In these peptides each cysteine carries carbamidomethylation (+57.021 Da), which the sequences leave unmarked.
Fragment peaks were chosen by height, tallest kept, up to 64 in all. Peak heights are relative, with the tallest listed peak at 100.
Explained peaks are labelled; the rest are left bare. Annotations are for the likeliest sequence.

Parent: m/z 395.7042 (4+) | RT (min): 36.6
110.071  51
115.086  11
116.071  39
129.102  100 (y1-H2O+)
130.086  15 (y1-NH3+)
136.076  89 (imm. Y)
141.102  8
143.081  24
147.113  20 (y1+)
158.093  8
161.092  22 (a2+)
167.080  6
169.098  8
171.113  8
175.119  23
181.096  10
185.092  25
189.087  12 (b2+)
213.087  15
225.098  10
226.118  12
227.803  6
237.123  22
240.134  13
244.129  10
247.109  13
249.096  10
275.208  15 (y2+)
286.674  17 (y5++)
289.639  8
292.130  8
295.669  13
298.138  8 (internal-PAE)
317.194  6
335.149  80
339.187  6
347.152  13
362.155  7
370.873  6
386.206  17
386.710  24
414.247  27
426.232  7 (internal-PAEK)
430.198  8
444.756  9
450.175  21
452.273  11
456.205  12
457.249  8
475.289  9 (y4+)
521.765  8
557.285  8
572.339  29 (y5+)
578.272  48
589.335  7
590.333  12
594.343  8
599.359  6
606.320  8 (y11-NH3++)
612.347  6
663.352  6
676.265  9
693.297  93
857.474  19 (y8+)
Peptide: STYQDKPSTPAEKK - fairly high
Mass error: -0.8 ppm | Stretches of unproven order: S1-T2, Y3-K6, P7-T9, A11-E12
Probable second peptide in the scan: SHHAASTTTAPTPAAR (4+, m/z 394.95): y1+ 175.119, b2+ 225.098, y3+ 317.194, b3+ 362.155, y4+ 414.247, y6+ 612.347

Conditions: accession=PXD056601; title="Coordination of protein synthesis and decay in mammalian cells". Sample source (organism): Mus musculus. The proteins had been digested by trypsin. Mass spectrometer Orbitrap Exploris 480, fragmentation HCD.